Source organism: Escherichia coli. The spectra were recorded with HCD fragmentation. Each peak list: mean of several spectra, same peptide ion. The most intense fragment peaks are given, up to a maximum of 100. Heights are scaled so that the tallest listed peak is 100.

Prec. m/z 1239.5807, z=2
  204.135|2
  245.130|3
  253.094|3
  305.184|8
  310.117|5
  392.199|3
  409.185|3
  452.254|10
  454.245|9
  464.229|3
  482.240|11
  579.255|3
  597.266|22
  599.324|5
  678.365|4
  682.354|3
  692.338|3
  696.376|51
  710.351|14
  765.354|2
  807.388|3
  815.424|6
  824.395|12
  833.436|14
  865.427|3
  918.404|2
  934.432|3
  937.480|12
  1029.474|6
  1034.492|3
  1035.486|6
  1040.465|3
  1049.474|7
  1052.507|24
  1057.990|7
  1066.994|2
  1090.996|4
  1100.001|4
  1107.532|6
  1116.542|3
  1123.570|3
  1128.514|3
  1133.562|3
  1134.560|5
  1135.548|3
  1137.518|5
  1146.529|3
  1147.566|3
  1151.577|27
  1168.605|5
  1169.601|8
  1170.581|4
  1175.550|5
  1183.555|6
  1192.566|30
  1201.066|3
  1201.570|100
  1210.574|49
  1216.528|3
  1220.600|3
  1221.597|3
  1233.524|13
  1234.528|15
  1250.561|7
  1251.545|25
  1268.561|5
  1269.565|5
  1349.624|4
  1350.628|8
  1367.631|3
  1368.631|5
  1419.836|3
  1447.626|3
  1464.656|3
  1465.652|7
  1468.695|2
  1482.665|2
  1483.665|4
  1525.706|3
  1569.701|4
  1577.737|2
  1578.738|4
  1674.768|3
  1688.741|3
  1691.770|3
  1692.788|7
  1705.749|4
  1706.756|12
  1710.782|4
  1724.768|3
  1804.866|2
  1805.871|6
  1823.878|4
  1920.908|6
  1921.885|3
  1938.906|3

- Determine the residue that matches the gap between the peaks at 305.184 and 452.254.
  It works out to 147.070, which fits phenylalanine (F) (residue mass 147.068).

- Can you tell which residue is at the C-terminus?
  Lysine, i.e. K.

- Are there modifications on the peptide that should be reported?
  Yes, list oxidation on C12 and carbamidomethylation on C15.

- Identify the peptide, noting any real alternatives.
  STVGHDLNLDVC(ox)SKC(cam)HPFFTGK [0.99]

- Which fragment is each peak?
  204.14 -> y2 | 305.18 -> y3 | 452.25 -> y4 | 599.32 -> y5 | 696.38 -> y6 | 833.44 -> y7 | 482.24 -> b5 | 597.27 -> b6 | 710.35 -> b7 | 824.40 -> b8 | 937.48 -> b9 | 1052.51 -> b10 | 1151.58 -> b11 | 678.37 -> y6-H2O | 815.42 -> y7-H2O | 464.23 -> b5-H2O | 579.26 -> b6-H2O | 692.34 -> b7-H2O | 1034.49 -> b10-H2O | 1035.49 -> b10-NH3 | 1133.56 -> b11-H2O | 1134.56 -> b11-NH3 | 1468.70 -> b14-NH3 | 454.25 -> a5 | 682.35 -> a7 | 1123.57 -> a11 | 310.12 -> internal-GHD | 392.20 -> internal-PFF | 409.19 -> internal-VGHD | 1135.55 -> b11-NH3 iso1

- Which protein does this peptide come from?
  Large ribosomal subunit protein bL31 (rpmE, P0A7M9), residues 26 to 47.